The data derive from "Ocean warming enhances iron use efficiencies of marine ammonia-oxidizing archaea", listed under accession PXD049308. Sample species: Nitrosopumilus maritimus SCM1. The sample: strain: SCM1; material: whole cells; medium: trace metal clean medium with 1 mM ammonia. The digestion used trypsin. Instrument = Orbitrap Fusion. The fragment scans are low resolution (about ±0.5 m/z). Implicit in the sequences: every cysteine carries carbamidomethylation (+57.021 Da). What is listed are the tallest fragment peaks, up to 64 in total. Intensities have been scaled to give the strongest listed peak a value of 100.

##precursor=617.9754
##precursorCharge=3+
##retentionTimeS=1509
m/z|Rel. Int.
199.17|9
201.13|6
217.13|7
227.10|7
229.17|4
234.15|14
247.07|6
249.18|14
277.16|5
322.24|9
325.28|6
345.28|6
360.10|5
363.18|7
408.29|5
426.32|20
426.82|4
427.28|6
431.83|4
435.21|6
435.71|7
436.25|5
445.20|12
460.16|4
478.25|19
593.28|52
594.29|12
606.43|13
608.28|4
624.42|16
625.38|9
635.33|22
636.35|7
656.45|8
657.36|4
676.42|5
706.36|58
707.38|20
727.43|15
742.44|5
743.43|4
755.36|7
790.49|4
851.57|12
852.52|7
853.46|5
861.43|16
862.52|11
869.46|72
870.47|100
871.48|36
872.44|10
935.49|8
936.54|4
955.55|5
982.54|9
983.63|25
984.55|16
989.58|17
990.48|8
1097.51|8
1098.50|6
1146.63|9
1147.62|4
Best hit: KPVTPTMDIYLDDESK (almost certain)
Modified residues: none
Precursor error: +3.9 ppm
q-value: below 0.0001
Species: Nitrosopumilus maritimus
Precursor neutral mass: 1850.904 Da
Ions assigned:
b8+	870.47
y7+	869.46
y6+	706.36
y5+	593.28
b8+ isotope	871.48
b9+	983.63
b4+	426.32
y6+ isotope	707.38
y4+	478.25
b6+	624.42
b9+ isotope	984.55
a7+	727.43
y2+	234.15
b6-H2O+	606.43
y5+ isotope	594.29
b10+	1146.63
b6+ isotope	625.38
y8+	982.54
y11-H2O++	656.45
y9+	1097.51
y3+	363.18
y2-NH3+	217.13
y7++	435.21
y3-H2O+	345.28
b3+	325.28
y9+ isotope	1098.50
b4-H2O+	408.29
y4-H2O+	460.16
b10+ isotope	1147.62